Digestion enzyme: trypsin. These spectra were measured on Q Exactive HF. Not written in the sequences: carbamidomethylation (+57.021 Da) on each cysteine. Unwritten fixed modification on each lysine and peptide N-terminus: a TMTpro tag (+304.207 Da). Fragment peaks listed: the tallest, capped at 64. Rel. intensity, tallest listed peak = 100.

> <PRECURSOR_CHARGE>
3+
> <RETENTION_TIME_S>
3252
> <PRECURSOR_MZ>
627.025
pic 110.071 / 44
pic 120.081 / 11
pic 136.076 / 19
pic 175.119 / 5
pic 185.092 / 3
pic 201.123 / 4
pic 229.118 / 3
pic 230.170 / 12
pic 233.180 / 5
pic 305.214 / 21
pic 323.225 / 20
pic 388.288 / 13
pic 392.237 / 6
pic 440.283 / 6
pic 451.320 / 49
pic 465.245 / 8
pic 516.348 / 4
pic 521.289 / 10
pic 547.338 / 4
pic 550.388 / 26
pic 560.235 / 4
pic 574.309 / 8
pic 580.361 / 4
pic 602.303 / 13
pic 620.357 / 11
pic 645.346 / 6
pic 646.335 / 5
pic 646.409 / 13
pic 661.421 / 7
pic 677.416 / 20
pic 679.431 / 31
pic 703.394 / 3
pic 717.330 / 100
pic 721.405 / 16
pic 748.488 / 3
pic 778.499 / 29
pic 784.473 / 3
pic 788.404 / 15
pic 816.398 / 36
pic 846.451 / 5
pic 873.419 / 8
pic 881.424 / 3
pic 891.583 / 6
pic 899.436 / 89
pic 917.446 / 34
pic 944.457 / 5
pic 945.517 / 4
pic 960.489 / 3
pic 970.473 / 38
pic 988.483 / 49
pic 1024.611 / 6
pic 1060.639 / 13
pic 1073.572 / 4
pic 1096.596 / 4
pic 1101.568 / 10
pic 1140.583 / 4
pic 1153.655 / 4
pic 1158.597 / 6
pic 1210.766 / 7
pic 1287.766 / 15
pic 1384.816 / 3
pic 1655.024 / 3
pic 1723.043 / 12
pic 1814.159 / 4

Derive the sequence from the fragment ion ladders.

The precursor is at m/z 627.025, its charge is 3+, and its neutral mass is 1878.053 Da.

y ladder from the C-terminus, baseline water + proton = 19.018:
y1 451.320: +432.302 = K(+304.21)
y2 550.388: +99.068 = V
y3 679.431: +129.043 = E
y4 778.499: +99.068 = V
y5 891.583: +113.084 = L/I
Interval from the last y ion to the full peptide (MH+): 987.48 = an unresolved gap

Stepping through the b ions from the N-terminus, beginning from a proton (1.007):
b1 465.245: +464.238 = C(+57.02) with the terminal +304.21
b2 602.303: +137.058 = H
b3 717.330: +115.027 = D
b4 816.398: +99.068 = V
b5 917.446: +101.048 = T
b6 988.483: +71.037 = A
b7 1101.568: +113.085 = L/I

The assignment is CHDVTAIVEVK, and calculation gives its mass as 1878.053 Da. The masses do not tell L from I, so that choice is not read from the ladders.

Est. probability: 99%
Fragment assignments:
| m/z | ion |
|---|---|
| 110.071 | imm(H) |
| 201.123 | internal VT |
| 229.118 | internal VE |
| 305.214 | tag ion |
| 451.320 | y1 |
| 465.245 | b1 |
| 550.388 | y2 |
| 574.309 | a2 |
| 602.303 | b2 |
| 661.421 | y3-H2O |
| 679.431 | y3 |
| 717.330 | b3 |
| 778.499 | y4 |
| 788.404 | a4 |
| 816.398 | b4 |
| 891.583 | y5 |
| 899.436 | b5-H2O |
| 917.446 | b5 |
| 960.489 | a6 |
| 970.473 | b6-H2O |
| 988.483 | b6 |
| 1073.572 | a7 |
| 1101.568 | b7 |